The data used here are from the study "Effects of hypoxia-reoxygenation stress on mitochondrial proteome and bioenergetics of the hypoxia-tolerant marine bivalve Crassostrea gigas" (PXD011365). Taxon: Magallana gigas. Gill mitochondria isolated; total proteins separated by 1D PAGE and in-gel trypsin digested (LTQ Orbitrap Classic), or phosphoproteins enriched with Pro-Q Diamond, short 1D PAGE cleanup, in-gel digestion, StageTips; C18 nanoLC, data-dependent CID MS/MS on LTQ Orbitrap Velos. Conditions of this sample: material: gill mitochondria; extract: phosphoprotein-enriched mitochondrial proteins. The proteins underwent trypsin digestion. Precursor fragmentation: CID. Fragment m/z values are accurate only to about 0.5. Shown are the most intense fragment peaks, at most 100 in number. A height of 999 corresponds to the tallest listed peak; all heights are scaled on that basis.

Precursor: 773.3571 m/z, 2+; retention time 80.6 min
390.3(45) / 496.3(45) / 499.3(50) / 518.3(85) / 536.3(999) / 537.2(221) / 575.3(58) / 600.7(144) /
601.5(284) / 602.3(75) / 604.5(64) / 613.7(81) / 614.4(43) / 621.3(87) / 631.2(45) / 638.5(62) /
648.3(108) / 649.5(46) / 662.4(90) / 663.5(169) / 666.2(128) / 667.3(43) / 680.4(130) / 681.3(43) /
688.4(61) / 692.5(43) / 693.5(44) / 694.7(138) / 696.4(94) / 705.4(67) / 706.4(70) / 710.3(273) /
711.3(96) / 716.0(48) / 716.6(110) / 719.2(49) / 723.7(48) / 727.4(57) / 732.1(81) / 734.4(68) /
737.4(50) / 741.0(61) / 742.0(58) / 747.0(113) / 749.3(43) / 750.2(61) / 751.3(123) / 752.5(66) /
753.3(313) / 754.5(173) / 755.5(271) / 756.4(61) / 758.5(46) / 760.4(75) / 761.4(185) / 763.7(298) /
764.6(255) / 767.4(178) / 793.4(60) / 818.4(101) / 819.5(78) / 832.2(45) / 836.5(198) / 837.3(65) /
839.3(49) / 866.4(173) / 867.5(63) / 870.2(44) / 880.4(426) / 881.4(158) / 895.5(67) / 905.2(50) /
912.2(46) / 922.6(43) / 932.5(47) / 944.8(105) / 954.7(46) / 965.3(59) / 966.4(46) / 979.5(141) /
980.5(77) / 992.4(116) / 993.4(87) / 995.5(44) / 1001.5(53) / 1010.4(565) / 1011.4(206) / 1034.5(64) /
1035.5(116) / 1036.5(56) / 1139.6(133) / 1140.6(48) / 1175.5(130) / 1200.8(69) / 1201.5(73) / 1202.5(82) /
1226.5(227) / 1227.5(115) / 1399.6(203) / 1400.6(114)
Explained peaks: 536.3 [y4]; 710.3 [y5]; 767.4 [y6]; 880.4 [y7]; 979.5 [y8]; 1139.6 [y9]; 1226.5 [y10]; 613.7 [y10++]; 663.5 [y11++]; 666.2 [b6]; 836.5 [b8]; 1010.4 [b9]; 1399.6 [b12]; 518.3 [y4-H2O]; 749.3 [y6-H2O]; 648.3 [b6-H2O]; 761.4 [b7-H2O]; 818.4 [b8-H2O]; 992.4 [b9-H2O]; 537.2 [y4 isotope]; 649.5 [b6-H2O isotope]; 667.3 [b6 isotope]; 711.3 [y5 isotope]; 837.3 [b8 isotope]; 881.4 [y7 isotope]; 980.5 [y8 isotope]; 993.4 [b9-H2O isotope]; 1011.4 [b9 isotope]; 1140.6 [y9 isotope]; 1227.5 [y10 isotope]; 1400.6 [b12 isotope]
Top candidate: GYVSC[+57.0215]VLGC[+71.0371]PYEK (very likely)
Molecular formula: C68H104N16O21S2
Calculated mass: 1544.7003 Da
Precursor error: -0.4 ppm
Explained intensity: 49%
Backbone bonds with an ion: 9 of 12
Measured neutral mass: 1544.700 Da